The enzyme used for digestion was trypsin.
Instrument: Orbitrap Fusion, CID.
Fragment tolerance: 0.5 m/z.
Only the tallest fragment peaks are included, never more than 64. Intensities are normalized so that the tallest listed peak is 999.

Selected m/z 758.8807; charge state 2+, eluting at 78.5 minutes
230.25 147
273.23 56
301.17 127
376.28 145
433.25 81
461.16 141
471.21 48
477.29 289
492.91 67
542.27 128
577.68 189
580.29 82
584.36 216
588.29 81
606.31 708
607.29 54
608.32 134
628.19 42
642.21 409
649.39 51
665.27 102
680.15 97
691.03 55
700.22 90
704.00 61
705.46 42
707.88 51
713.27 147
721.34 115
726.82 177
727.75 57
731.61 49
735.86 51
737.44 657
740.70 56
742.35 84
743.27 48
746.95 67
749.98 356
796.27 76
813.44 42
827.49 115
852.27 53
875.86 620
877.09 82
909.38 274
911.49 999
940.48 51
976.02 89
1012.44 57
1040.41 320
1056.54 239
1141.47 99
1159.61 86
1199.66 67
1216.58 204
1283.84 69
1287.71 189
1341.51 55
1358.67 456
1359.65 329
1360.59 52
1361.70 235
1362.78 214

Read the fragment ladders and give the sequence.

Given a precursor m/z of 758.8807 and a charge of 2+, the neutral mass equals 1515.747 Da.

y ions in order from the C-terminus, measured from water plus a proton (19.018):
y1 376.28: +357.26 = K(+229.16)
y2 477.29: +101.01 = T
y3 606.31: +129.02 = E
y4 721.34: +115.03 = D
y6 909.38: +188.04 = a gap that may be G + M, or S + T (this step gives no order)
y7 1056.54: +147.16 = F
y8 1216.58: +160.04 = C(+57.02)
From the final y ion to the full peptide (MH+): 300.17 = A with the terminal +229.16

Beginning at a proton (1.007), read the b ions from the N-terminus:
b1 301.17: +300.16 = A with the terminal +229.16
b2 461.16: +159.99 = C(+57.02)
b3 608.32: +147.16 = F
b4 665.27: +56.95 = G
b5 796.27: +131.00 = M
b6 911.49: +115.22 = D
b7 1040.41: +128.92 = E
b8 1141.47: +101.06 = T
Step from the final b ion to the whole peptide (MH+ - H2O): 357.27 = K(+229.16)

Record: peptide [TMT6plex]-AC[Carbamidomethyl]FGMDETK[TMT6plex], matched; mass 1515.747 Da, calculated.

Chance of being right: 0.99
Fragment annotation: 273.23 -> a(1), 301.17 -> b(1), 376.28 -> y(1), 433.25 -> a(2), 461.16 -> b(2), 477.29 -> y(2), 580.29 -> a(3), 588.29 -> y(3)-H2O, 606.31 -> y(3), 607.29 -> y(3) isotope, 608.32 -> b(3), 665.27 -> b(4), 721.34 -> y(4), 749.98 -> parent-H2O++, 796.27 -> b(5), 909.38 -> y(6), 911.49 -> b(6), 1012.44 -> a(7), 1040.41 -> b(7), 1056.54 -> y(7), 1141.47 -> b(8), 1199.66 -> y(8)-NH3, 1216.58 -> y(8)